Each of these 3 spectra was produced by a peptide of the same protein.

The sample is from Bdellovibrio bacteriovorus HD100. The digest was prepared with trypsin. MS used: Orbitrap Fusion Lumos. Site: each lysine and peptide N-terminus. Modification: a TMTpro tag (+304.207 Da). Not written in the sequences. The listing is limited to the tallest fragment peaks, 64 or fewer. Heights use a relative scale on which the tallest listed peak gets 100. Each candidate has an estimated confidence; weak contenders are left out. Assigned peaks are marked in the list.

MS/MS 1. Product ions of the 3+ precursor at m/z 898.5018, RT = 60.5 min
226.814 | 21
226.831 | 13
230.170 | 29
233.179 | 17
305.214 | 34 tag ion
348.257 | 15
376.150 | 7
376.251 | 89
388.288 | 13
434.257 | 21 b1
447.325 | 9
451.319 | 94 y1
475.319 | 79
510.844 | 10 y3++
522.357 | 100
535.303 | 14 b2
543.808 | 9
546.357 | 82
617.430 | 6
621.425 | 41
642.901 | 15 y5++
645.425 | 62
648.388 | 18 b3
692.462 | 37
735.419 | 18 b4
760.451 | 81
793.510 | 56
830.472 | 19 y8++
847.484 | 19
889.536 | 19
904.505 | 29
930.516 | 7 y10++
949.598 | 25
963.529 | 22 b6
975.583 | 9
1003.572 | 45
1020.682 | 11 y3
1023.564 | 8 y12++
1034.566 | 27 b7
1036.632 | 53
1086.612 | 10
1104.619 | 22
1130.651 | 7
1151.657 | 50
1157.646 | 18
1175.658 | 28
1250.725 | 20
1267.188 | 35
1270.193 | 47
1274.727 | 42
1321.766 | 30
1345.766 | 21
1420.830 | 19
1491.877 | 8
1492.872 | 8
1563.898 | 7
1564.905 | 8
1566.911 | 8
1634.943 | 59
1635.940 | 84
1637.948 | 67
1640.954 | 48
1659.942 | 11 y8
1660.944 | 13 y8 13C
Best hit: ETISVEAPYDYTHKK
Match confidence: almost certain

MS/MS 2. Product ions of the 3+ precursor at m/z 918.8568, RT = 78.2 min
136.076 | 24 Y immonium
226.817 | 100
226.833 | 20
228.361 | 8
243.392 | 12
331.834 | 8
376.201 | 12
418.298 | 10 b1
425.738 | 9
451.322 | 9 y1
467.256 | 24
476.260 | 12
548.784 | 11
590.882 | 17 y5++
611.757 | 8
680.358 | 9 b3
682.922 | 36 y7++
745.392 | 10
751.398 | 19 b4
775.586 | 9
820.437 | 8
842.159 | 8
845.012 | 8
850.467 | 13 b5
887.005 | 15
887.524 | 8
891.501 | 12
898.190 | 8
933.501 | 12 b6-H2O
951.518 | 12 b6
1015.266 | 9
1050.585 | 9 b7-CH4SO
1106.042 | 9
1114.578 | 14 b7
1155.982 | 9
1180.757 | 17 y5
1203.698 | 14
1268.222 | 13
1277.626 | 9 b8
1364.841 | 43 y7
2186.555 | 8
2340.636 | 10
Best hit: LM[Oxidation]DAVTYYLPSPAEKK
Match confidence: almost certain

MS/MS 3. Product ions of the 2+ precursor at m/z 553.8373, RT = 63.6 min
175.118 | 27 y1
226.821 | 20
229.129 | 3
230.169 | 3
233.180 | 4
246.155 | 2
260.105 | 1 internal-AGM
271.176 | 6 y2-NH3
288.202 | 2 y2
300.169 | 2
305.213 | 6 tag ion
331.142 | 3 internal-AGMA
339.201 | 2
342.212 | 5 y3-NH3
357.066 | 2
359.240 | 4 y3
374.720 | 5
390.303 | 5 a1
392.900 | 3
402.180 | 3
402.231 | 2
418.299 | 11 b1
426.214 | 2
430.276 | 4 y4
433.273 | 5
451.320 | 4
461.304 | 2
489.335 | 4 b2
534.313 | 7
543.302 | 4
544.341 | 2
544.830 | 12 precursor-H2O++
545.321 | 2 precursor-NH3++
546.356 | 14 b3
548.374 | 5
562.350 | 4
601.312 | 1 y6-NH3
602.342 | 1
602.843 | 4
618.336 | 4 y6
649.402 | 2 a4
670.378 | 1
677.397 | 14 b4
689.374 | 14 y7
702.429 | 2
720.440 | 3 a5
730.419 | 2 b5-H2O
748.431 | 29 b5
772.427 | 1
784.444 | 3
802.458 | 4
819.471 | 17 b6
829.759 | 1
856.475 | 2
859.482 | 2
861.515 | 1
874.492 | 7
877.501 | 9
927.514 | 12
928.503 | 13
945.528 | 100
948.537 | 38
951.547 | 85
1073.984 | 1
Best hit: IAGMAALR
Match confidence: almost certain

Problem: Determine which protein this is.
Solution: Elongation factor G 2 (fusA2, Q6MP77).

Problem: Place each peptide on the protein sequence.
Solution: LMDAVTYYLPSPAEKK (273-288), ETISVEAPYDYTHKK (484-498), IAGMAALR (586-593).

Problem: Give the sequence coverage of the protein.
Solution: 6% (39 of 702 residues).